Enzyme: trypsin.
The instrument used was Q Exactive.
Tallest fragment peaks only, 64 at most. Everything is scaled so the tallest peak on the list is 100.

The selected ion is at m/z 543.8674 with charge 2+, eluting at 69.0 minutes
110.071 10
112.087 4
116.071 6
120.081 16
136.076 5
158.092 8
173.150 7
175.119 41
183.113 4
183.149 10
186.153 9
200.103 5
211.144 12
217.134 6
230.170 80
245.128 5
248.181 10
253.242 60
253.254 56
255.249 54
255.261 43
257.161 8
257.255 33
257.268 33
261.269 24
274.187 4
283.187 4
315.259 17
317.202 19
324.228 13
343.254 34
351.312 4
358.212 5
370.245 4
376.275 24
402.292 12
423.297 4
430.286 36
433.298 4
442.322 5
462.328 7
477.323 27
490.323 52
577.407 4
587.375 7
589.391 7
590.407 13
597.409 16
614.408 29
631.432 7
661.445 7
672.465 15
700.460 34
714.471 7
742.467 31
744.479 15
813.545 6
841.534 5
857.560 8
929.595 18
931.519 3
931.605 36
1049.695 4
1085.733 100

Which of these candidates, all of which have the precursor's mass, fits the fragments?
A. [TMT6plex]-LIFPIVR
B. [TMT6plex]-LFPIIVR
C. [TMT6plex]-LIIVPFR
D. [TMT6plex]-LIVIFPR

Best fit: B
b and y ion matches: 6 for A, 9 for B, 3 for C and 3 for D.

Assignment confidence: high
Explained peaks: 175.119 [y1]; 274.187 [y2]; 597.409 [y5]; 744.479 [y6]; 343.254 [b1]; 490.323 [b2]; 587.375 [b3]; 700.460 [b4]; 813.545 [b5]; 158.092 [y1-NH3]; 257.161 [y2-NH3]; 370.245 [y3-NH3]; 315.259 [a1]; 462.328 [a2]; 672.465 [a4]; 324.228 [int(PII)]; 358.212 [int(FPI)]; 423.297 [int(PIIV)]; 112.087 [immonium R-NH3]; 120.081 [immonium F]; 230.170 [whole tag]